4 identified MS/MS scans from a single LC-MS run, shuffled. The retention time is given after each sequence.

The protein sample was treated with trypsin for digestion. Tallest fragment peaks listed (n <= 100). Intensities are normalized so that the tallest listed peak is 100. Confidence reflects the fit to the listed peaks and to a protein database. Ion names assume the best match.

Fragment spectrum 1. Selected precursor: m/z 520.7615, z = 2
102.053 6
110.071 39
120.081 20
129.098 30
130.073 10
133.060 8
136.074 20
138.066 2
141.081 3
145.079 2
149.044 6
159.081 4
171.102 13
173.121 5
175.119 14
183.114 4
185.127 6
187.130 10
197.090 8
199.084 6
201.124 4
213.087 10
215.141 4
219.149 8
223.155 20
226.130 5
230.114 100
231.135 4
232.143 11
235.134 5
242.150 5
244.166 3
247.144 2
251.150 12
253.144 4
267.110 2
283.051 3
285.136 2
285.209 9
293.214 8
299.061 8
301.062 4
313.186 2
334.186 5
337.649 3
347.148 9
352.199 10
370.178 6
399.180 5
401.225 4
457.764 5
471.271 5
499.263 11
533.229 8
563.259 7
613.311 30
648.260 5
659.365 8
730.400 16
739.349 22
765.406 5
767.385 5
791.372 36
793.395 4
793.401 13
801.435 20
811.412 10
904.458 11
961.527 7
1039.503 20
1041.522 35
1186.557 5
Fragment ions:
ion	m/z
y1	133.060
y2	230.114
b2	215.141
b3	352.199
b4	499.263
b5	613.311
b7	811.412
y2-NH3	213.087
b3-H2O	334.186
b7-H2O	793.401
a4	471.271
internal HFN	399.180
immonium H	110.071
immonium F	120.081
Hits:
* ITHFNPTPN, probability 0.99
Elution time: 8.1 minutes

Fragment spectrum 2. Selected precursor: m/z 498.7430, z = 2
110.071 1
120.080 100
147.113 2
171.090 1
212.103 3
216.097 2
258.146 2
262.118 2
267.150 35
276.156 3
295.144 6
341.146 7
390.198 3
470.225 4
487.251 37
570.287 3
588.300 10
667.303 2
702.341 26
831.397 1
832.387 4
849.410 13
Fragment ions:
ion	m/z
y1	147.113
y2	276.156
y3	390.198
y4	487.251
y5	588.300
y6	702.341
y7	849.410
b2	295.144
y2-H2O	258.146
y4-NH3	470.225
y5-H2O	570.287
y7-H2O	831.397
y7-NH3	832.387
a2	267.150
internal PN	212.103
internal NT	216.097
internal FN	262.118
internal PNE	341.146
immonium F	120.080
Hits:
* FFNTPNEK, probability 0.99
Elution time: 10.1 minutes

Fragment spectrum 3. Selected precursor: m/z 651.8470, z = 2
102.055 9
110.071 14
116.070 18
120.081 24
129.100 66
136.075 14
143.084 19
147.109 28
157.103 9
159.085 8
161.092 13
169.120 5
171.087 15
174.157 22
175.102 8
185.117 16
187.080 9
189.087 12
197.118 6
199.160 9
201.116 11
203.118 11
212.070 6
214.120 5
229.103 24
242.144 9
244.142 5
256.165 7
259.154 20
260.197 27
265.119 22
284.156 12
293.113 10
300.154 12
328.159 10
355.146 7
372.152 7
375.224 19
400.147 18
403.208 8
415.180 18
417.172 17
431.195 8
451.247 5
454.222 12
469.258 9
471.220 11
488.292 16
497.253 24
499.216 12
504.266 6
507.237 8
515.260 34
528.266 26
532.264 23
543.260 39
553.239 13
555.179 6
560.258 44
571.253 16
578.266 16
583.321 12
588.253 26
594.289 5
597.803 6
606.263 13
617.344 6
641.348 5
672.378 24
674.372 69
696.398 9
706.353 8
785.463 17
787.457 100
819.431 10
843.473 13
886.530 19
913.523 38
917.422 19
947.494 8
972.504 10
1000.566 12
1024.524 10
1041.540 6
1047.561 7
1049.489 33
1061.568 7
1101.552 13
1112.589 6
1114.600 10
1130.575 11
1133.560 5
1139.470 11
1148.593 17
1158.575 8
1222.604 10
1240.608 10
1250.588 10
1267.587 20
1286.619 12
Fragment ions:
ion	m/z
y2	260.197
y3	375.224
y6	674.372
y7	787.457
y8	886.530
y9	1000.566
y10	1114.600
b2	189.087
b4	417.172
b4-NH3	400.147
b5-NH3	499.216
a2	161.092
internal IGE	300.154
internal NNV	328.159
internal GEID	415.180
immonium E	102.055
Hits:
* STNNVIGEIDIK, probability 0.99
Elution time: 41.0 minutes

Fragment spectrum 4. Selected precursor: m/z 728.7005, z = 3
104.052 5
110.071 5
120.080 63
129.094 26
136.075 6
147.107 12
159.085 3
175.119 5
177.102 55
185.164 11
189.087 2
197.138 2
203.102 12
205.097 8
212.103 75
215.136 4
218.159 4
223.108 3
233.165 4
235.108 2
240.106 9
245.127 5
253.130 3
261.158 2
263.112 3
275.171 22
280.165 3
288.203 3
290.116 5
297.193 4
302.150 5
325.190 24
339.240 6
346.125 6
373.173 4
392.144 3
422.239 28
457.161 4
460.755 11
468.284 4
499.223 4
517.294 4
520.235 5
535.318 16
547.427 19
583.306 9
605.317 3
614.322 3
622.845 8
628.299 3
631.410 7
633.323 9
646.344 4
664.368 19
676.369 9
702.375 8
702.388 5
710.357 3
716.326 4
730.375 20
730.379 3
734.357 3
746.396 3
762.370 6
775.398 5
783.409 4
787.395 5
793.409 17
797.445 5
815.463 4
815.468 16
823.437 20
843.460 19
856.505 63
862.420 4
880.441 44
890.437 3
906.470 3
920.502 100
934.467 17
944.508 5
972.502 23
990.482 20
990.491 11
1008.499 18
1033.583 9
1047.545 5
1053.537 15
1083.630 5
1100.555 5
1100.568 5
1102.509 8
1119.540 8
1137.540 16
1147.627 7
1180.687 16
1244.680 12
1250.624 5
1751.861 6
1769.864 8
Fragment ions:
ion	m/z
y3	275.171
y4	422.239
y5	535.318
y6	664.368
y7	793.409
y8	880.441
y9	1008.499
y10	1137.540
y11	1250.624
y15	1769.864
y17 2+	990.491
b2	205.097
b3	302.150
b7	787.395
b8	934.467
b9	1047.545
y7-H2O	775.398
y10-H2O	1119.540
y15-H2O	1751.861
a2	177.102
a8	906.470
internal PIK	339.240
internal SEE	346.125
internal KED	373.173
internal EDF	392.144
internal PIKE	468.284
internal PIKED	583.306
internal PIKEDF	730.375
immonium F	120.080
Hits:
* GFPIKEDFLEQSEELFGAK, probability 0.99
Elution time: 64.7 minutes